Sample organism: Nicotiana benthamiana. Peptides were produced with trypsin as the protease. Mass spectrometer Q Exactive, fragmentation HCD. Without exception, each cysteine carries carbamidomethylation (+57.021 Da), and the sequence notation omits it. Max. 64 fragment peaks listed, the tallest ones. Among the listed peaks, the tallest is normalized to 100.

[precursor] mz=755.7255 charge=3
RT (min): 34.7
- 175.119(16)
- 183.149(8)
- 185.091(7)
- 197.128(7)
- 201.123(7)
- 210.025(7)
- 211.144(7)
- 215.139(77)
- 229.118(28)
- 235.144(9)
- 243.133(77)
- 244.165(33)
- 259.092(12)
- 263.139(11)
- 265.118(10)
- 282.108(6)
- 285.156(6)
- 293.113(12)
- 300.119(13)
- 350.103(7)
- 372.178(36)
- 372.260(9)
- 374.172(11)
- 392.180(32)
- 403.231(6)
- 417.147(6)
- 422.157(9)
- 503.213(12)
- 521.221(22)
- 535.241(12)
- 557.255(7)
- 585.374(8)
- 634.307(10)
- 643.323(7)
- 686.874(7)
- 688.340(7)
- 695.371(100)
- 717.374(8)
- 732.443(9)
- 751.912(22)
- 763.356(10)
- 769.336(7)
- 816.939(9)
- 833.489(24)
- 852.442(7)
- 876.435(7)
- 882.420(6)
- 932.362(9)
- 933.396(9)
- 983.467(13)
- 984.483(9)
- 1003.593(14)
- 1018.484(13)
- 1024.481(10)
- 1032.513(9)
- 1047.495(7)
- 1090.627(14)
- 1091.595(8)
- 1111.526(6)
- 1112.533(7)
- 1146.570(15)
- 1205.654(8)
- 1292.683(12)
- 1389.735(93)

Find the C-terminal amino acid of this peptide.
Residue: lysine (K).

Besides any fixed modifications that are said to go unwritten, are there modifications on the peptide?
No modifications to list.

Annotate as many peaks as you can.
{"244.17": "y2 +PK", "372.26": "y3 +K", "585.37": "y5 +NV", "732.44": "y6 +F", "833.49": "y7 +T", "1003.59": "y9 +GI", "1090.63": "y10 +S", "1205.65": "y11 +D", "1292.68": "y12 +S", "1389.74": "y13 +P", "695.37": "y13^2", "751.91": "y14^2 +I", "243.13": "b2 +LE", "372.18": "b3 +E", "535.24": "b4 +Y", "634.31": "b5 +V", "763.36": "b6 +E", "876.44": "b7 +I", "215.14": "a2", "183.15": "int IP-28", "185.09": "int PS", "201.12": "int VE-28", "211.14": "int IP", "229.12": "int VE", "235.14": "int YV-28", "259.09": "int EE", "263.14": "int YV", "265.12": "int EY-28", "282.11": "int PSD-18", "293.11": "int EY", "300.12": "int PSD", "374.17": "int EYV-18", "392.18": "int EYV", "422.16": "int EEY", "521.22": "int EEYV", "557.26": "int PSDSGI"}

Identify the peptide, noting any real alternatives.
LEEYVEIPSDSGITFNVKPK, confident, 99%

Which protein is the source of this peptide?
2,3-bisphosphoglycerate-independent phosphoglycerate mutase (P35494, Nicotiana tabacum), residues 381 to 400 (not unique: other genes encoding it, 1).

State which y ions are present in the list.
y2, y3, y5, y6, y7, y9, y10, y11, y12, y13 and y14.